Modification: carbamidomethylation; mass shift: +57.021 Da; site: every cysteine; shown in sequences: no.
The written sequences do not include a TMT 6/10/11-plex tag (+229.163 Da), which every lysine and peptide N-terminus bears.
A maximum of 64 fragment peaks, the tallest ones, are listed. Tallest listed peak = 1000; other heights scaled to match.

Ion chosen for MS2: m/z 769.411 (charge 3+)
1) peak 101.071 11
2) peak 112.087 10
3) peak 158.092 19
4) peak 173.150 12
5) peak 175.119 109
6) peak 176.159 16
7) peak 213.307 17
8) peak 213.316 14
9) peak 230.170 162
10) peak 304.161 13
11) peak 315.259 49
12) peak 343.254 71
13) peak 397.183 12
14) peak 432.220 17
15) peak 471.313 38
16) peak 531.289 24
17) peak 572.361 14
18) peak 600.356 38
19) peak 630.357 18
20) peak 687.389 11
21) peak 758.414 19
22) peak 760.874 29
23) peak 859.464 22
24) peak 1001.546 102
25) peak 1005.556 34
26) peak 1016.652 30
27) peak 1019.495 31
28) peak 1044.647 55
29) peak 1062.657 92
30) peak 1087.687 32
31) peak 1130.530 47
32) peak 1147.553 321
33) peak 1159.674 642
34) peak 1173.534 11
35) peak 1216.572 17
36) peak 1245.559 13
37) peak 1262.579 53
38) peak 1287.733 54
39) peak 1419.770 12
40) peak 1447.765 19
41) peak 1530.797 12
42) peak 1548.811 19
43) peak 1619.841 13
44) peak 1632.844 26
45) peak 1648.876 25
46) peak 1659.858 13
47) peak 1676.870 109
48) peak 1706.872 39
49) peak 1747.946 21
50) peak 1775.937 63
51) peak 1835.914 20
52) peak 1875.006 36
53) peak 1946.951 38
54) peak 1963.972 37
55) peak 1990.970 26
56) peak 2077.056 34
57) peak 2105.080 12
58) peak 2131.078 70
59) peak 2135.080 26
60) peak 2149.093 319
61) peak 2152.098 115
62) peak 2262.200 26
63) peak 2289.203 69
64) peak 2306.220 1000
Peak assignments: 101.071: Imm-Q, 112.087: Imm-R-NH3, 158.092: y1-NH3, 175.119: y1, 230.170: whole tag, 304.161: y2, 315.259: a1, 343.254: b1, 432.220: y3, 471.313: b2, 531.289: y4, 572.361: a3, 600.356: b3, 630.357: y5, 687.389: b4, 758.414: y6, 859.464: y7, 1016.652: a5, 1019.495: y8, 1044.647: b5, 1130.530: y9-NH3, 1147.553: y9, 1159.674: b6, 1245.559: y10-NH3, 1262.579: y10, 1287.733: b7, 1419.770: a8, 1447.765: b8, 1530.797: b9-H2O, 1548.811: b9, 1619.841: y11, 1648.876: a10, 1676.870: b10, 1706.872: y12, 1747.946: a11, 1775.937: b11, 1835.914: y13, 1875.006: b12, 1946.951: y14-NH3, 1963.972: y14, 2306.220: p
Proposed peptides:
  IQESKN[+0.9840]QCTQVVQER 0.99
Elemental formula: C90[13C]8H166N26[15N]2O33S | Calculated monoisotopic mass: 2305.2102 Da | Protein: Desmoplakin (DSP, P15924) | Residues: 1798-1812 | Protein's organism: Homo sapiens | Measured neutral mass: 2305.211 Da

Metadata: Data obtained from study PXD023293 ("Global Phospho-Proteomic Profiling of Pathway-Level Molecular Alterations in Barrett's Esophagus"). Taxonomy: Homo sapiens. The sample: material: esophageal biopsy; multiplexed: Barrett's esophagus, paired adjacent normal and non-Barrett's control biopsies. Enzymatic digestion was performed using trypsin. The measurements were made on Q Exactive HF-X. The peak lists were processed by MaxQuant, which moves fragments of known charge to their 1+ m/z.